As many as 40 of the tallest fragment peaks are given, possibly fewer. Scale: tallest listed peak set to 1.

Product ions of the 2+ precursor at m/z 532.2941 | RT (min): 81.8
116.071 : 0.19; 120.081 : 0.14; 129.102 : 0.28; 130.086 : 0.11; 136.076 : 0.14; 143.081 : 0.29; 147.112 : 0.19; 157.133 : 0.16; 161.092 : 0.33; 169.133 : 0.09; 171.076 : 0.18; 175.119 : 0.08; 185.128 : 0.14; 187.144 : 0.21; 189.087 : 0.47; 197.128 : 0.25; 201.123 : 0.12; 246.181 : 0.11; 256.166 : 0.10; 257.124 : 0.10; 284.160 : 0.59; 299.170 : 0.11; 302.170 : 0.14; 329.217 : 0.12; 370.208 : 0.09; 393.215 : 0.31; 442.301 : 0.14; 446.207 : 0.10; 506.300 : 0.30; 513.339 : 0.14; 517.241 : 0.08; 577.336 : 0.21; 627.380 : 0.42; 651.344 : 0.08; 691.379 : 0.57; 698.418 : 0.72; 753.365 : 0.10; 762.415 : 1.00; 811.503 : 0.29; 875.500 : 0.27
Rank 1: STIANALM(ox)VK (secure)
Elemental formula: C45H82N12O15S
Precursor mass error: -0.6 ppm
Explained intensity: 80%
Bond coverage: 8 of 9
Neutral mass: 1062.574 Da
Residues whose order the peaks leave open: S1-T2
Explained peaks:
116.071 : 0.19 (?); 120.081 : 0.14 (?); 129.102 : 0.28 (y1-H2O); 130.086 : 0.11 (y1-NH3); 136.076 : 0.14 (?); 143.081 : 0.29 (?); 147.112 : 0.19 (y1); 157.133 : 0.16 (internal IA-CO); 161.092 : 0.33 (a2); 169.133 : 0.09 (?); 171.076 : 0.18 (b2-H2O); 175.119 : 0.08 (?); 185.128 : 0.14 (internal IA); 187.144 : 0.21 (?); 189.087 : 0.47 (b2); 197.128 : 0.25 (?); 201.123 : 0.12 (?); 246.181 : 0.11 (y2); 256.166 : 0.10 (?); 257.124 : 0.10 (internal ANA); 284.160 : 0.59 (b3-H2O); 299.170 : 0.11 (internal IAN); 302.170 : 0.14 (b3); 329.217 : 0.12 (y3-CH4SO); 370.208 : 0.09 (internal IANA); 393.215 : 0.31 (y3); 442.301 : 0.14 (y4-CH4SO); 446.207 : 0.10 (internal NALM(ox)); 506.300 : 0.30 (y4); 513.339 : 0.14 (y5-CH4SO); 517.241 : 0.08 (?); 577.336 : 0.21 (y5); 627.380 : 0.42 (y6-CH4SO); 651.344 : 0.08 (?); 691.379 : 0.57 (y6); 698.418 : 0.72 (y7-CH4SO); 753.365 : 0.10 (?); 762.415 : 1.00 (y7); 811.503 : 0.29 (y8-CH4SO); 875.500 : 0.27 (y8)

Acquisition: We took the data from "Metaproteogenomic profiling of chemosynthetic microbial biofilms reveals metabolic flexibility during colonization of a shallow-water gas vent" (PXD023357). Proteins extracted in Laemmli buffer with DTT, sonication, 95 °C, then urea; SDS-PAGE in-gel tryptic digest; label-free nanoLC-MS/MS on C18 with Q Exactive HF, data-dependent top-20 HCD; X!Tandem search against metagenomes. The sample: organism: microbial mat metagenome (Epsilon- and Gammaproteobacteria); material: filamentous microbial biofilm; setting: shallow-water marine gas vent, about 3 m depth; extract: total protein, Laemmli buffer and urea, in-gel trypsin digest; method: label-free nanoLC-MS/MS, C18, Q Exactive HF, data-dependent acquisition. The digesting enzyme was trypsin.